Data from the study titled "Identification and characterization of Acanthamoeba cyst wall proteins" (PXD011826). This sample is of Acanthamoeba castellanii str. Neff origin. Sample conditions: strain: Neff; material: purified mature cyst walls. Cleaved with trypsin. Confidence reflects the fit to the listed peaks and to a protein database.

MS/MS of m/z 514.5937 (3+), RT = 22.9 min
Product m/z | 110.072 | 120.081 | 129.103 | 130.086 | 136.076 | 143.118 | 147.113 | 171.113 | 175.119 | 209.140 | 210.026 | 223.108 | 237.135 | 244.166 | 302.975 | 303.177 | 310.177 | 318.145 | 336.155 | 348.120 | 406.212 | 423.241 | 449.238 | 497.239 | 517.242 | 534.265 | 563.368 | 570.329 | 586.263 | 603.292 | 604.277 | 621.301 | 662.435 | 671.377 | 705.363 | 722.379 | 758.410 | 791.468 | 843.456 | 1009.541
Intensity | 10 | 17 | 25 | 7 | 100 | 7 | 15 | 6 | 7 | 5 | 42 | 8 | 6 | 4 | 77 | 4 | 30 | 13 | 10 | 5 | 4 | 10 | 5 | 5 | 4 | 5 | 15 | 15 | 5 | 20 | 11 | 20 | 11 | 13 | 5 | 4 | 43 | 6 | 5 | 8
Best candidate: KNYQSYSTFIYK (99%)
Modified residues: none
Molecular formula: C73H104N16O21
Precursor error: +2.0 ppm
Explained intensity: 58%
Protein: Histone H2B (ACA1_265860, L8H4F8)
Organism: Acanthamoeba castellanii
Precursor neutral mass: 1540.759 Da
Stretches of unproven order: K1-Y3, F9-I10
Interpreted peaks:
136.08	imm. Y
758.41	y6+
310.18	y2+
129.10	y1-H2O+
603.29	b5-H2O+
621.30	b5+
120.08	imm. F
147.11	y1+
570.33	y4+
671.38	y5+
318.15	internal STF-H2O
604.28	b5-NH3+
336.16	internal STF
130.09	y1-NH3+
534.27	b4+
449.24	internal STFI
517.24	b4-NH3+
406.21	b3+